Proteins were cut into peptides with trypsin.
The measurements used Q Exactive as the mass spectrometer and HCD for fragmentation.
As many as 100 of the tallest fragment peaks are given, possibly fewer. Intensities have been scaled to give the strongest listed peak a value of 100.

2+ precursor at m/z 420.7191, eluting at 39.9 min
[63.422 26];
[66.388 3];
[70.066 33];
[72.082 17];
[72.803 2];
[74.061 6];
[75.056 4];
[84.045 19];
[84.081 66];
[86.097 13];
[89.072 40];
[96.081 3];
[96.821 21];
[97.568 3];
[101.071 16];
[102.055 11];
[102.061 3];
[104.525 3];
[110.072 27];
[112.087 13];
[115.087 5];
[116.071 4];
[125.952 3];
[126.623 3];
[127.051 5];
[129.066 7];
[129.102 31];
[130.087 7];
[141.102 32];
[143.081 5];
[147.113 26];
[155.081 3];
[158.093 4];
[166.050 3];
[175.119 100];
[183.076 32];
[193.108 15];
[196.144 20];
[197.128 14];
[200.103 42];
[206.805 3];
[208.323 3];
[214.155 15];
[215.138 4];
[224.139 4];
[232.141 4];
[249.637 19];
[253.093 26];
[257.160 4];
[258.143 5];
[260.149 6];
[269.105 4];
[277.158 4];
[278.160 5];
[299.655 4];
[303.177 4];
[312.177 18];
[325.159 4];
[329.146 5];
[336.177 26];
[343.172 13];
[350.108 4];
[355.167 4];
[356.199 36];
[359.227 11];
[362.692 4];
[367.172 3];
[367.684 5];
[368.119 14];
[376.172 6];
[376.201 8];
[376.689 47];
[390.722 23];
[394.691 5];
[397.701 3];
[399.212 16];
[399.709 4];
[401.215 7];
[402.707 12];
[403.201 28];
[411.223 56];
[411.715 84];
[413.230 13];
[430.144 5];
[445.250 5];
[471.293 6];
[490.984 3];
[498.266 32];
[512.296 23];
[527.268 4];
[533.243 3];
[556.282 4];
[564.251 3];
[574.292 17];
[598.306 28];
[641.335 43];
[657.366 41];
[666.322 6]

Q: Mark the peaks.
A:
- immonium E-H2O, 84.05
- immonium L/I, 86.10
- immonium Q, 101.07
- immonium E, 102.06
- immonium H, 110.07
- immonium R-NH3, 112.09
- y1-NH3, 158.09
- y1, 175.12
- b2-NH3, 183.08
- b2, 200.10
- y2, 312.18
- b3, 329.15
- y6-H2O^2+, 376.20
- y6-NH3^2+, 376.69
- y3, 399.21
- p-H2O^2+, 411.72
- y4, 512.30
- y5, 641.34
- b6, 666.32

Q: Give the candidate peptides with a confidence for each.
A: AQELSHR 99%

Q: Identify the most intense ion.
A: You are looking at y1 at m/z 175.119, which corresponds to the last residue (R), charge 1+.

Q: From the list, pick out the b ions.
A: b2, b3 and b6.

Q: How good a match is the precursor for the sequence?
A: Error in ppm: -1.6 (calculated m/z 420.7198).